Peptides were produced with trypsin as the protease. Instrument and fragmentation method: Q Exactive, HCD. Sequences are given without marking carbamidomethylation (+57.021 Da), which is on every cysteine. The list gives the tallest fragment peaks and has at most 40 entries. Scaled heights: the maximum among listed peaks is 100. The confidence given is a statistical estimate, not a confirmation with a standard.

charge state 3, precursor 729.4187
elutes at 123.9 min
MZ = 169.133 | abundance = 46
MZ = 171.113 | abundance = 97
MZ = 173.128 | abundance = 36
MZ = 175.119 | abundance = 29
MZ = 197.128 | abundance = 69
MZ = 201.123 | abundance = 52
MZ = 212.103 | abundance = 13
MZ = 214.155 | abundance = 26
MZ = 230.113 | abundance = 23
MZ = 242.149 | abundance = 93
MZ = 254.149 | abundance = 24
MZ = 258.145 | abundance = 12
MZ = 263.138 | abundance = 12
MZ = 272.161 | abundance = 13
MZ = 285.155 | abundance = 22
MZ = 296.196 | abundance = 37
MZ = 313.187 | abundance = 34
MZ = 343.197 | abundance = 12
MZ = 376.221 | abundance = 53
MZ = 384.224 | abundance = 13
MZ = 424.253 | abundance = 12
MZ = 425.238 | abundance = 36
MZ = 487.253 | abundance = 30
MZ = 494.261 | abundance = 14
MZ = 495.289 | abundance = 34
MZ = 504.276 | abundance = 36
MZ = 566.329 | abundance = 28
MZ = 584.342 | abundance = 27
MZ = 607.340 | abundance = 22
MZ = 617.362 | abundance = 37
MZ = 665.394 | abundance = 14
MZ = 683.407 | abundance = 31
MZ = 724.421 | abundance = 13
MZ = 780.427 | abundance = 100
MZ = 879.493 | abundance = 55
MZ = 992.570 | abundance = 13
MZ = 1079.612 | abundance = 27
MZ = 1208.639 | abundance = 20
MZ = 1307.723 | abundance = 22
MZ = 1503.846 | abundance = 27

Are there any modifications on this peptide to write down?
No modification to report.

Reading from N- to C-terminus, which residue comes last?
That is lysine (K).

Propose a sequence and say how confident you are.
AVAAASLVPVVESLVYLQTQK [0.99]

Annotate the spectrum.
internal VP-28 = 169.133, b(2) = 171.113, internal SL-28 = 173.128, internal VP = 197.128, internal SL = 201.123, internal QT-18 = 212.103, a(3) = 214.155, internal QT = 230.113, b(3) = 242.149, internal ASL-18 = 254.149, y(2)-17 = 258.145, internal VY = 263.138, internal ASL = 272.161, internal VPV = 296.196, b(4) = 313.187, internal LQT = 343.197, y(3) = 376.221, b(5) = 384.224, internal PVVE = 425.238, y(4)-17 = 487.253, y(4) = 504.276, b(7)-18 = 566.329, b(7) = 584.342, y(5) = 617.362, b(8)-18 = 665.394, b(8) = 683.407, y(6) = 780.427, y(7) = 879.493, y(8) = 992.570, y(9) = 1079.612, y(10) = 1208.639, y(11) = 1307.723, y(13) = 1503.846

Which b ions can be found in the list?
b2, b3, b4, b5, b7 and b8.

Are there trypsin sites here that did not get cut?
No.